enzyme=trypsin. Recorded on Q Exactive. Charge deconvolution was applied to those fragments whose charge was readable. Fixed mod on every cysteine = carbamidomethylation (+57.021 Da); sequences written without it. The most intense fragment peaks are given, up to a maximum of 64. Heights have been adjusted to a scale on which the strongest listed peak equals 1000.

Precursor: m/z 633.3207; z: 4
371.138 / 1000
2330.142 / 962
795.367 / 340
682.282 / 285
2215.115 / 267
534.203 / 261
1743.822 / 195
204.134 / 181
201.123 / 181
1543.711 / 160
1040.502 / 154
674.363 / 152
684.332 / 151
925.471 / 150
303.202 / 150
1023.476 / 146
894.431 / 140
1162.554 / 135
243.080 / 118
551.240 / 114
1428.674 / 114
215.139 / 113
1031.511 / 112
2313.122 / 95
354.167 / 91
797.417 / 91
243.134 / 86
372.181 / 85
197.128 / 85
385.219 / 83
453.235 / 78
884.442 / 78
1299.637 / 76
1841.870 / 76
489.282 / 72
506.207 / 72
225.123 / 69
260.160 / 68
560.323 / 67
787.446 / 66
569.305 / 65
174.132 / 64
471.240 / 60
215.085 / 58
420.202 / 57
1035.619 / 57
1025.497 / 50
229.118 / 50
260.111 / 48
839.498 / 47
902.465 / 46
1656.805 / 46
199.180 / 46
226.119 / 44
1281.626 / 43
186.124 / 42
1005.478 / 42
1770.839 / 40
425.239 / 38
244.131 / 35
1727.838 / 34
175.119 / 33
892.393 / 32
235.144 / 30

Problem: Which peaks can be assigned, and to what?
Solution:
- 204.13: y(2)+ +GK
- 303.20: y(3)+ +V
- 489.28: y(4)+ +W
- 560.32: y(5)+ +A
- 674.36: y(6)+ +N
- 787.45: y(7)+ +I
- 902.47: y(8)+ +D
- 1031.51: y(9)+ +E
- 1162.55: y(10)+ +M
- 2215.12: y(19)+
- 2330.14: y(20)+ +D
- 201.12: b(2)+ +SI
- 884.44: b(8)+
- 1743.82: b(15)+
- 186.12: y(2)-H2O+
- 2313.12: y(20)-NH3+
- 385.22: DLR internal

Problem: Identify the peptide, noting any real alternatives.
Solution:
1) SIDLRPSDLQDKMEDINAWVGK: 99%

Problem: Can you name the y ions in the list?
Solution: y2, y3, y4, y5, y6, y7, y8, y9, y10, y19 and y20.